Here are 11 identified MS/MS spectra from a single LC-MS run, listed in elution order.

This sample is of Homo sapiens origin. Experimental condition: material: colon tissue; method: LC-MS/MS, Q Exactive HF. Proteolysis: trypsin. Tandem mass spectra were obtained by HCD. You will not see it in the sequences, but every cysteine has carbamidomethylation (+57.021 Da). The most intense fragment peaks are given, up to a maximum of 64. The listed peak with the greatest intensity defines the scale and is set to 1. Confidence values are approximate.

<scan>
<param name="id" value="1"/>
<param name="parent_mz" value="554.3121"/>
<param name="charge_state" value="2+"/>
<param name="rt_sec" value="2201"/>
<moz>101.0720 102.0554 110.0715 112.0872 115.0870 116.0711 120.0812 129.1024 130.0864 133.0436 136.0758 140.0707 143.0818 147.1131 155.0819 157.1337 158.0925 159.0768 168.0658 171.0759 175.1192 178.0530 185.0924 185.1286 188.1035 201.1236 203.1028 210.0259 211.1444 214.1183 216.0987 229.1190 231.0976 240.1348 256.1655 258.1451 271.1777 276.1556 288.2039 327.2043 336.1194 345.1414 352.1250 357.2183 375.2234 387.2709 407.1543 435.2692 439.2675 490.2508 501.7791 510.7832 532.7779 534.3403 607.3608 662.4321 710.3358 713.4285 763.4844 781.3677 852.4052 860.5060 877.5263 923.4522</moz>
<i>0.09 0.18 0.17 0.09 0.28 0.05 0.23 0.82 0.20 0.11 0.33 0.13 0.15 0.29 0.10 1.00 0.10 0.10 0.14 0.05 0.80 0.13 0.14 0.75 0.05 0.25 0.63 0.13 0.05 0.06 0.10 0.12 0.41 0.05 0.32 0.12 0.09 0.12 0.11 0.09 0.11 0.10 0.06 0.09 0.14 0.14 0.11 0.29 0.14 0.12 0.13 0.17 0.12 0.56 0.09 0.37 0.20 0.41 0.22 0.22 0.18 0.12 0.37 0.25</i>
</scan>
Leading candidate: TENTKFVLR (confidence 0.99)
Chemical formula: C49H82N14O15
Taxon: Homo sapiens
Fragment assignments: y1+ 175.1192; y2+ 288.2039; y3+ 387.2709; y4+ 534.3403; y5+ 662.4321; y6+ 763.4844; y7+ 877.5263; y7++ 439.2675; b2+ 231.0976; b3+ 345.1414; y1-NH3+ 158.0925; y2-NH3+ 271.1777; y7-NH3+ 860.5060; a2+ 203.1028; E immonium 102.0554; R-NH3 immonium 112.0872; F immonium 120.0812

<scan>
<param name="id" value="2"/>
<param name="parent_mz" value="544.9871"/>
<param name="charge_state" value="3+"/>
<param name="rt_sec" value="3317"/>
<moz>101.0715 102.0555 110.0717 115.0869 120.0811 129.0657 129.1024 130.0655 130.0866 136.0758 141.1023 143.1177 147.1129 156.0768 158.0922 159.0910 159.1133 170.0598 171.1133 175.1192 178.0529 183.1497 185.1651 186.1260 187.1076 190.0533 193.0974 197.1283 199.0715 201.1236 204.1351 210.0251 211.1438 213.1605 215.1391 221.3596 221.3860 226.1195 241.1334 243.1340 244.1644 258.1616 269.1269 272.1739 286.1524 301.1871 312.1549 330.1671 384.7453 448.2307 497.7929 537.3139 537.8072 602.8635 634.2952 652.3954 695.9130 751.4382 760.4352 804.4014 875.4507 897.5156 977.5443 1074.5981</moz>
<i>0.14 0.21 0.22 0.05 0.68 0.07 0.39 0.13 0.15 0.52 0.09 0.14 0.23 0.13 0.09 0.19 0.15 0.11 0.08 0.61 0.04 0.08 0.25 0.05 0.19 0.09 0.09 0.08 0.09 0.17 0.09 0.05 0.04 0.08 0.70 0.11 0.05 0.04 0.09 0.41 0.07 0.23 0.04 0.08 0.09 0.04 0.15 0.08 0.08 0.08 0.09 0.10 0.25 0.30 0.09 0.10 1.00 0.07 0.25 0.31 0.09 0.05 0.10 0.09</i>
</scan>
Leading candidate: LESVLPPERLPVQR (confidence 0.99)
Chemical formula: C73H125N21O21
Taxon: Homo sapiens
Fragment assignments: y1+ 175.1192; y6++ 384.7453; y8++ 497.7929; y10++ 602.8635; y11++ 652.3954; y12++ 695.9130; y13++ 760.4352; b2+ 243.1340; b3+ 330.1671; y1-NH3+ 158.0922; y2-NH3+ 286.1524; y8-NH3+ 977.5443; y9-NH3+ 1074.5981; y9-H2O++ 537.3139; y9-NH3++ 537.8072; b3-H2O+ 312.1549; a2+ 215.1391; int SV-CO 159.1133; int LP-CO 183.1497; int VL-CO 185.1651; int SV 187.1076; int PV 197.1283; int LP 211.1438; int VL 213.1605; Q immonium 101.0715; E immonium 102.0555

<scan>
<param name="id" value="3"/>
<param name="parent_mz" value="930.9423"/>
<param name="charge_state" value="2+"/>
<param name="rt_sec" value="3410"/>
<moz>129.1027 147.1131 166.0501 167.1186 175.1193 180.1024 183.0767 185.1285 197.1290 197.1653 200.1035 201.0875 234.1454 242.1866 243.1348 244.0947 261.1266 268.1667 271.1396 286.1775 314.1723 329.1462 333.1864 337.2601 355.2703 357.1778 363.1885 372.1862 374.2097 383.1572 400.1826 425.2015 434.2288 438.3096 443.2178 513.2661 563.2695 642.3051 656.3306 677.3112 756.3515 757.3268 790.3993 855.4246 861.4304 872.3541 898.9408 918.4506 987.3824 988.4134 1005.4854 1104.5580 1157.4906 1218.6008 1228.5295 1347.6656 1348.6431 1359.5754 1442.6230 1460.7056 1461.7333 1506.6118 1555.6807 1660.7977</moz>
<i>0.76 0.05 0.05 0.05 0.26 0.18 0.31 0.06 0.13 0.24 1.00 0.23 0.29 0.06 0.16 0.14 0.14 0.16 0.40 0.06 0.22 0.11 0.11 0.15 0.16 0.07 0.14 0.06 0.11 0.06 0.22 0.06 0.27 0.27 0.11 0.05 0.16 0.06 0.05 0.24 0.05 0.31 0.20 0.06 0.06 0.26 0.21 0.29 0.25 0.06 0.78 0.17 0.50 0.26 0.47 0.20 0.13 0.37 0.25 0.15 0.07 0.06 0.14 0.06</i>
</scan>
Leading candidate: AQAELENVSGALNEAESK selected as M+1 (confidence 0.90)
Chemical formula: C76H126N22O32
Taxon: Homo sapiens
Fragment assignments: y1+ 147.1131; y2+ 234.1454; y3+ 363.1885; y4+ 434.2288; y5+ 563.2695; y6+ 677.3112; y7+ 790.3993; y8+ 861.4304; y9+ 918.4506; y10+ 1005.4854; y11+ 1104.5580; y12+ 1218.6008; y14+ 1460.7056; y16+ 1660.7977; b2+ 200.1035; b3+ 271.1396; b4+ 400.1826; b5+ 513.2661; b6+ 642.3051; b7+ 756.3515; b8+ 855.4246; y1-H2O+ 129.1027; b2-NH3+ 183.0767; b4-NH3+ 383.1572; a4+ 372.1862; int AL 185.1285; int AE 201.0875; int EL 243.1348; int EN 244.0947; int AEL 314.1723; int QAE 329.1462; int LEN 357.1778; int AELE 443.2178

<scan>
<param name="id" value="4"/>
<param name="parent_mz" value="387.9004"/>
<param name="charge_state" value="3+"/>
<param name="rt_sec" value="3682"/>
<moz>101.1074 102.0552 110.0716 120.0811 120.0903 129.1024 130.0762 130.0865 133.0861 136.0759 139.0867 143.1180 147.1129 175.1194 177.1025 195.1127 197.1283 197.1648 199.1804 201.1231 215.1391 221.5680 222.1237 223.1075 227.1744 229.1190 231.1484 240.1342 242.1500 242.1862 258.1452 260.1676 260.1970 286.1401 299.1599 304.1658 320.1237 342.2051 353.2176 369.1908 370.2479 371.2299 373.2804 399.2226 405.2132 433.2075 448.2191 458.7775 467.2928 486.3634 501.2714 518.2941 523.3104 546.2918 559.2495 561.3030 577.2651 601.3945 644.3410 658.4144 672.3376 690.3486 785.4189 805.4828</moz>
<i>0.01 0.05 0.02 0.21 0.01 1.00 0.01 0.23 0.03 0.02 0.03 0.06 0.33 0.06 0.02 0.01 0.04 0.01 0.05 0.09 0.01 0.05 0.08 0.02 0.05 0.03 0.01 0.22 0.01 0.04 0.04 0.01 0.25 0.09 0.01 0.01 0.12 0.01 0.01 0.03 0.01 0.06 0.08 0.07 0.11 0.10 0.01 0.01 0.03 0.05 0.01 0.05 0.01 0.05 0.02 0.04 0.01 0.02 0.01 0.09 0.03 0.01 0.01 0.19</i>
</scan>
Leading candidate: VEKFGDLILK (confidence 0.99)
Chemical formula: C55H92N12O15
Taxon: Homo sapiens
Fragment assignments: y1+ 147.1129; y2+ 260.1970; y3+ 373.2804; y4+ 486.3634; y5+ 601.3945; y6+ 658.4144; y7+ 805.4828; y8++ 467.2928; b2+ 229.1190; b5+ 561.3030; y1-H2O+ 129.1024; y1-NH3+ 130.0865; y2-H2O+ 242.1862; y8-NH3++ 458.7775; a2+ 201.1231; int GDL 286.1401; int FGD 320.1237; int DLI 342.2051; int GDLI 399.2226; int EKF 405.2132; int FGDL 433.2075; int KFGD 448.2191; K immonium 101.1074; E immonium 102.0552; F immonium 120.0811

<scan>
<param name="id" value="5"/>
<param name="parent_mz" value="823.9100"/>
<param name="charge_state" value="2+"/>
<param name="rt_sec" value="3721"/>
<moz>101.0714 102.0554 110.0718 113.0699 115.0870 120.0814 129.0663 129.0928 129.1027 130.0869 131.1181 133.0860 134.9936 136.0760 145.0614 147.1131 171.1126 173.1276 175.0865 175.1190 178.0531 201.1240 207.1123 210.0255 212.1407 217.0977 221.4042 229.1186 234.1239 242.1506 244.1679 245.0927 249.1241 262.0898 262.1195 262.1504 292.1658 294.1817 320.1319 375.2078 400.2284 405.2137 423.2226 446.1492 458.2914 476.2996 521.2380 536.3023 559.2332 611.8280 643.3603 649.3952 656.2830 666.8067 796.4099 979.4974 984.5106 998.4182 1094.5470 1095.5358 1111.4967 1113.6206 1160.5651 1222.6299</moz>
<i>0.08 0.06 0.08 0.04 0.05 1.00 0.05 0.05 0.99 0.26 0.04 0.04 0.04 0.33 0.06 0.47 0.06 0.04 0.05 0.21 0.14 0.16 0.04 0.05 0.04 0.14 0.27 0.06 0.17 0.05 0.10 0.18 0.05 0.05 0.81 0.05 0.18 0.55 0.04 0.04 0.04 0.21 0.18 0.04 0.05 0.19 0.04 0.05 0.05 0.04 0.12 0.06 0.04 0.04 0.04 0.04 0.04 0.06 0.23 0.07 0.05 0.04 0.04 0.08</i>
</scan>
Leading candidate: FNYKDNTDLIEFK (confidence 0.99)
Chemical formula: C76H111N17O24
Taxon: Homo sapiens
Fragment assignments: y1+ 147.1131; y2+ 294.1817; y3+ 423.2226; y4+ 536.3023; y5+ 649.3952; y8+ 979.4974; y9+ 1094.5470; y10+ 1222.6299; y10++ 611.8280; b2+ 262.1195; b8+ 998.4182; b9+ 1111.4967; y1-H2O+ 129.1027; y1-NH3+ 130.0869; y3-H2O+ 405.2137; b2-NH3+ 245.0927; a2+ 234.1239; int DL-CO 201.1240; int DL 229.1186; int YK 292.1658; int DNTD 446.1492; int NYKD 521.2380; E immonium 102.0554; F immonium 120.0814; Y immonium 136.0760

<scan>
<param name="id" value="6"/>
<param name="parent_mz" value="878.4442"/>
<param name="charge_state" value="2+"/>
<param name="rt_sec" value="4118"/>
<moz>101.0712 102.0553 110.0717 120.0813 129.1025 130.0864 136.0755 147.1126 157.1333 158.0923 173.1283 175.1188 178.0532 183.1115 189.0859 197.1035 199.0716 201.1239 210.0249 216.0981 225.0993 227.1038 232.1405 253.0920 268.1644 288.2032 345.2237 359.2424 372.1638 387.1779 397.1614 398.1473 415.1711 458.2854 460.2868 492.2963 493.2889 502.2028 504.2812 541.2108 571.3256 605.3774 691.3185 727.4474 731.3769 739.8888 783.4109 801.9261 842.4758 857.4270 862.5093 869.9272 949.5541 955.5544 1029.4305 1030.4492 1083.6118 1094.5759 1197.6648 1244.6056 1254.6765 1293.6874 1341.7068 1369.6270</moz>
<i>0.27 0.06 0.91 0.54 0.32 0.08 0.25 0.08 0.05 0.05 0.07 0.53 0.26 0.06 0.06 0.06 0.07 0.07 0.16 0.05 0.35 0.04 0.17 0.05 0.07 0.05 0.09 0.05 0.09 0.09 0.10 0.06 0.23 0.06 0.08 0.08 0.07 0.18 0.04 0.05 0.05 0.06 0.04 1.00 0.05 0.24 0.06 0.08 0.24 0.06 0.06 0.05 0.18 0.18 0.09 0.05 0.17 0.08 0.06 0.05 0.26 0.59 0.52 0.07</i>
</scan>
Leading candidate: [+43.0058]-FSHSGNQLDGPITALR (confidence 0.99)
Chemical formula: C75H118N24O25
Taxon: Homo sapiens
Fragment assignments: y1+ 175.1188; y2+ 288.2032; y3+ 359.2424; y4+ 460.2868; y7+ 727.4474; y8+ 842.4758; y9+ 955.5544; y10+ 1083.6118; y11+ 1197.6648; y12+ 1254.6765; y13+ 1341.7068; y14++ 739.8888; y15++ 783.4109; b3+ 415.1711; b4+ 502.2028; b9+ 1029.4305; y1-NH3+ 158.0923; y14-NH3++ 731.3769; b3-H2O+ 397.1614; b5-H2O+ 541.2108; a3+ 387.1779; parent-NH3++ 869.9272; int SH-CO 197.1035; int SH 225.0993; int GPI 268.1644; Q immonium 101.0712; H immonium 110.0717; F immonium 120.0813

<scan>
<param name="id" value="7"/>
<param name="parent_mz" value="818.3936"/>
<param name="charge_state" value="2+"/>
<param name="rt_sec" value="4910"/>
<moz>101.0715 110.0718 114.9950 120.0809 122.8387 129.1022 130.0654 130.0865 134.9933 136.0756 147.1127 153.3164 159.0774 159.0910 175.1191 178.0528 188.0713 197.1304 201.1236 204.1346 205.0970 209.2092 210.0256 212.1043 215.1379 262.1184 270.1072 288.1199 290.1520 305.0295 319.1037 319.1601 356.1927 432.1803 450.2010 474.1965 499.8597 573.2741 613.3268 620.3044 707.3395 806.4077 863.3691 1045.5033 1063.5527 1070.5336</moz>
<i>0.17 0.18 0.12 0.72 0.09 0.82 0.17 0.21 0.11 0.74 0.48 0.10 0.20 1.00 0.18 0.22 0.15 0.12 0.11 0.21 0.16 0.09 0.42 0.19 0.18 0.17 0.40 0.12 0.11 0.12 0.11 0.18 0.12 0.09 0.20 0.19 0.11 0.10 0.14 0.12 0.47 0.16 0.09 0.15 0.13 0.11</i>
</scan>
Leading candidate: ASEWVQQVSGLMDGK selected as M+1 (confidence 0.85)
Chemical formula: C70H111N19O24S
Taxon: Homo sapiens
Fragment assignments: y1+ 147.1127; y2+ 204.1346; y3+ 319.1601; y4+ 450.2010; y6+ 620.3044; y7+ 707.3395; y8+ 806.4077; b2+ 159.0774; b3+ 288.1199; b4+ 474.1965; b5+ 573.2741; y1-H2O+ 129.1022; y1-NH3+ 130.0865; y10-NH3+ 1045.5033; b3-H2O+ 270.1072; int VQQ 356.1927; Q immonium 101.0715; W immonium 159.0910

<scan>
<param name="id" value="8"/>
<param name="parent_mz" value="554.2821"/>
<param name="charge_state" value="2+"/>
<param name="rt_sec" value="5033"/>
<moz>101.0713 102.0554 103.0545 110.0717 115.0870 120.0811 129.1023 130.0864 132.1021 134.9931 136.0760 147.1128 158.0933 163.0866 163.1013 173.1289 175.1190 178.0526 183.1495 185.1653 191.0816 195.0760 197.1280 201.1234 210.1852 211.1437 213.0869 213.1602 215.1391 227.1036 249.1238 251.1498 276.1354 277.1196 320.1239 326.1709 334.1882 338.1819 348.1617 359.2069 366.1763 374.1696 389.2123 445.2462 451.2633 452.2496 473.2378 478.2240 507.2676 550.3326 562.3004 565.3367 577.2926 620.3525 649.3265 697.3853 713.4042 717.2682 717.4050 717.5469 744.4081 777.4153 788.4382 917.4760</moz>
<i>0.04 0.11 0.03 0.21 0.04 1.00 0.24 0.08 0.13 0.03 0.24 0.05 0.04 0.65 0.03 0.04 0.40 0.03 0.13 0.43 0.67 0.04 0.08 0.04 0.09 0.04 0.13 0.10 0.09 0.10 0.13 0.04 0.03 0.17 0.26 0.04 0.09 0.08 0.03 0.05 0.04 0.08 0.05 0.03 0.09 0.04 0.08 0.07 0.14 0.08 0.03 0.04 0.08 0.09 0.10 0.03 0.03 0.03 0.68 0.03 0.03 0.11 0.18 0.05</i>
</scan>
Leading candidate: [+43.0058]-FEAPLFNAR (confidence 0.99)
Chemical formula: C51H74N14O14
Taxon: Homo sapiens
Fragment assignments: y1+ 175.1190; y4+ 507.2676; y5+ 620.3525; y6+ 717.4050; y6++ 359.2069; y7+ 788.4382; y8+ 917.4760; b1+ 191.0816; b2+ 320.1239; y1-NH3+ 158.0933; a1+ 163.0866; int PL-CO 183.1495; int PL 211.1437; E immonium 102.0554; F immonium 120.0811

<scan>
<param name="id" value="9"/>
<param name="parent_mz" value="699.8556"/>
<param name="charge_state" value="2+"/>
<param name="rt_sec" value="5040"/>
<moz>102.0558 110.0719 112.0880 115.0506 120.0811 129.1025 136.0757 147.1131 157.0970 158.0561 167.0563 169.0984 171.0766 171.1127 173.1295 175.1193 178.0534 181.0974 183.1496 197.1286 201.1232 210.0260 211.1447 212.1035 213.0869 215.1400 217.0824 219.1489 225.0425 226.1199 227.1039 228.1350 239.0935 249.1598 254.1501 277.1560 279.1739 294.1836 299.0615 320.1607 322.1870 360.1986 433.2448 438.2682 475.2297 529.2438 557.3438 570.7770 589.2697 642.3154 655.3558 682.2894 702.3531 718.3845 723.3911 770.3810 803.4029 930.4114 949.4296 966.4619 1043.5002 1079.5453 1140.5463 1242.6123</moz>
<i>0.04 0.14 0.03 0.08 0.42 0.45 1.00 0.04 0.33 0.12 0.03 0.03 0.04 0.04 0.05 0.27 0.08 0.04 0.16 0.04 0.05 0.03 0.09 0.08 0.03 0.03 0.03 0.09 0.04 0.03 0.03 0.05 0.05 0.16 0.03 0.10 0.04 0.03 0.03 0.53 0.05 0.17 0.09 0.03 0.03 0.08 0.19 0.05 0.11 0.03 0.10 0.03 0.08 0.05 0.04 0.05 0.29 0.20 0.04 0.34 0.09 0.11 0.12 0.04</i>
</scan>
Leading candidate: [+43.0058]-IYLYTLNDNAR (confidence 0.99)
Chemical formula: C62H95N17O20
Taxon: Homo sapiens
Fragment assignments: y1+ 175.1193; y3+ 360.1986; y4+ 475.2297; y5+ 589.2697; y6+ 702.3531; y7+ 803.4029; y8+ 966.4619; y9+ 1079.5453; y10+ 1242.6123; b1+ 157.0970; b2+ 320.1607; b3+ 433.2448; y8-NH3+ 949.4296; a1+ 129.1025; int TL-H2O 197.1286; int TL 215.1400; int LN 228.1350; int YL-CO 249.1598; int YL 277.1560; R-NH3 immonium 112.0880; Y immonium 136.0757

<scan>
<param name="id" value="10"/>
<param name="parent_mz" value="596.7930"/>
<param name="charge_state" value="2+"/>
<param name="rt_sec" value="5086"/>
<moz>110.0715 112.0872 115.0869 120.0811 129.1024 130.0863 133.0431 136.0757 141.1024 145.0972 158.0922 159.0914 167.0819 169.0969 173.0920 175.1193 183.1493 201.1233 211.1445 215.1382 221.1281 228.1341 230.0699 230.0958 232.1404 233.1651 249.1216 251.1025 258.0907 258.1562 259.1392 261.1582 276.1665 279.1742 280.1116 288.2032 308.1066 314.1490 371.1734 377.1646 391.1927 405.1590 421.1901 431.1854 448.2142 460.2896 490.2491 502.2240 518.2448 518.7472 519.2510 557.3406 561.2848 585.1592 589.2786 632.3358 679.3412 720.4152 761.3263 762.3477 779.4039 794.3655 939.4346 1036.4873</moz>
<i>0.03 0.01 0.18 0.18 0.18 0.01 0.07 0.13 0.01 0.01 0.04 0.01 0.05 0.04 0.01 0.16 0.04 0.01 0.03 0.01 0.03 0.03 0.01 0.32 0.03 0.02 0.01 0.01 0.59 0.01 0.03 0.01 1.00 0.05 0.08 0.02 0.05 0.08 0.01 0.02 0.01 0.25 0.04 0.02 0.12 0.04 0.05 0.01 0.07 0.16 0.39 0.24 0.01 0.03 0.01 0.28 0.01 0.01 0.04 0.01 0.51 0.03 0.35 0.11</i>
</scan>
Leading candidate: [+43.0058]-IPCFLAGDTR (confidence 0.99)
Chemical formula: C51H81N15O16S
Fragment assignments: y1+ 175.1193; y2+ 276.1665; y3+ 391.1927; y4+ 448.2142; y5+ 519.2510; y6+ 632.3358; y7+ 779.4039; y8+ 939.4346; y9+ 1036.4873; y9++ 518.7472; y1-NH3+ 158.0922; y2-H2O+ 258.1562; y2-NH3+ 259.1392; y4-NH3+ 431.1854; y5-NH3+ 502.2240; a1+ 129.1024; int PC-CO 230.0958; int FL-CO 233.1651; int PC 258.0907; int FL 261.1582; int CF-CO 280.1116; int CF 308.1066; int PCF 405.1590; int CFL 421.1901; int PCFL 518.2448; int PCFLA 589.2786; R-NH3 immonium 112.0872; F immonium 120.0811; C(cam) immonium 133.0431

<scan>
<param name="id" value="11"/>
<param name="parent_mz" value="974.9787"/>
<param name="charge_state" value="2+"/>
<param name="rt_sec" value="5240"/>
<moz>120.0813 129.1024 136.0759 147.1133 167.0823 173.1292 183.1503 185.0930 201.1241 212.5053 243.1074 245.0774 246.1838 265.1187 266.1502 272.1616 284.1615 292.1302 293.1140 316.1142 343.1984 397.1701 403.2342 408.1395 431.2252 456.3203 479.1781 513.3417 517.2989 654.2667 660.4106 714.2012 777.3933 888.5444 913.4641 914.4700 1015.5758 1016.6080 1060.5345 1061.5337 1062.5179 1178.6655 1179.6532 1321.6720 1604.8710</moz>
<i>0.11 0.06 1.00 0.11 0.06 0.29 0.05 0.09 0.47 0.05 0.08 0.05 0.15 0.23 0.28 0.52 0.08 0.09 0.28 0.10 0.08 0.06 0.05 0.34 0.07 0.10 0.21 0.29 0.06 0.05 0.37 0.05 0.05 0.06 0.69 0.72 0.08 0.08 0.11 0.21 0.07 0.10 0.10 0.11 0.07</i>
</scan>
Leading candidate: YEDAYQYQNIFGPLVK selected as M+1 (confidence 0.90)
Chemical formula: C92H130N20O27
Taxon: Homo sapiens
Fragment assignments: y1+ 147.1133; y2+ 246.1838; y4+ 456.3203; y5+ 513.3417; y6+ 660.4106; y10+ 1178.6655; b2+ 293.1140; b3+ 408.1395; b4+ 479.1781; y1-H2O+ 129.1024; a2+ 265.1187; int QN 243.1074; int ED 245.0774; int YQ 292.1302; int EDA 316.1142; F immonium 120.0813; Y immonium 136.0759